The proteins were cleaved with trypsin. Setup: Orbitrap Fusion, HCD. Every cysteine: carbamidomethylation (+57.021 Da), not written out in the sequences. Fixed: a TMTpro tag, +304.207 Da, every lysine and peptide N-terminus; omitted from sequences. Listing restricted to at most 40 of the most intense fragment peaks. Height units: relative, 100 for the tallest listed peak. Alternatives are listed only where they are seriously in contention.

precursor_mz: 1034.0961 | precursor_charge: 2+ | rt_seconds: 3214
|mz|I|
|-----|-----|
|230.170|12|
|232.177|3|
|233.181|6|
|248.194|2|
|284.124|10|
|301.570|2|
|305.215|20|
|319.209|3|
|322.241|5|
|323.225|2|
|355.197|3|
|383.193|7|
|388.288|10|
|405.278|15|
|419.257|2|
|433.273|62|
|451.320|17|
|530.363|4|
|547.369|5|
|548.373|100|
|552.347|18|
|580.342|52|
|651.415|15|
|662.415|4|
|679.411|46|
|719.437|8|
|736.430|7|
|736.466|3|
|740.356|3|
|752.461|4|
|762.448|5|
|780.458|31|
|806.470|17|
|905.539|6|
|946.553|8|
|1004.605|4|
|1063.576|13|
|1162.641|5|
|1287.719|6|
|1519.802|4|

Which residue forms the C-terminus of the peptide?
Lysine, symbol K.

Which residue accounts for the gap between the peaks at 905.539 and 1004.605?
The interval measures 99.066 and matches valine (V), residue mass 99.068.

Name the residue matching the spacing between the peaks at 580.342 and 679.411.
Observed difference: 99.069. Matching residue: valine (V). Residue mass: 99.068.

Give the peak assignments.
451.320 is y1+, 548.373 is y2+, 662.415 is y3+, 719.437 is y4+, 806.470 is y5+, 905.539 is y6+, 1004.605 is y7+, 1287.719 is y10+, 433.273 is b1+, 580.342 is b2+, 679.411 is b3+, 780.458 is b4+, 1063.576 is b7+, 1162.641 is b8+, 1519.802 is b12+, 530.363 is y2-H2O+, 762.448 is b4-H2O+, 405.278 is a1+, 552.347 is a2+, 651.415 is a3+, 752.461 is a4+, 284.124 is internal PAD, 383.193 is internal PADV, 305.215 is whole tag

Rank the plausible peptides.
QFVTPADVVSGNPK - almost certain, 99%

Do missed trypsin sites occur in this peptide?
Count: 0.